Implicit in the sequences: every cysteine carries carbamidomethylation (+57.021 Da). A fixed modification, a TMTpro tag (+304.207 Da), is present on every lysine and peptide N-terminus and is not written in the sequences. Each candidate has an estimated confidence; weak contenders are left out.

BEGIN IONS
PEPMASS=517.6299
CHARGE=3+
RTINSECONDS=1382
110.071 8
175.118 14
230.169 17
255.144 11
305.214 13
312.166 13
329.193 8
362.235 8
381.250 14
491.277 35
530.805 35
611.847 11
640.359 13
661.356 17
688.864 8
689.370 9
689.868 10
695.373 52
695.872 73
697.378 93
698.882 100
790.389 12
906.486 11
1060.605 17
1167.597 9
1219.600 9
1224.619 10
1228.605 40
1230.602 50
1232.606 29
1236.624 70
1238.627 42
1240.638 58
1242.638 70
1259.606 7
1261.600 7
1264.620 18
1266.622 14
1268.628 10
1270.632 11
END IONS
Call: GEP[+15.9949]GEKGPR - medium
Measured neutral mass: 1549.868 Da
Annotation: 175.118 (y_1), 329.193 (y_3), 381.250 (y_4(2+)), 1060.605 (y_7), 530.805 (y_7(2+)), 362.235 (b_1), 491.277 (b_2), 790.389 (b_5), 611.847 (b_6(2+)), 640.359 (b_7(2+)), 255.144 (y_2-NH3), 312.166 (y_3-NH3), 305.214 (tag ion)

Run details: The sample analysed here came from Homo sapiens. Proteins were cut into peptides with trypsin. The spectra come from Orbitrap Exploris 480, and fragmentation was by HCD.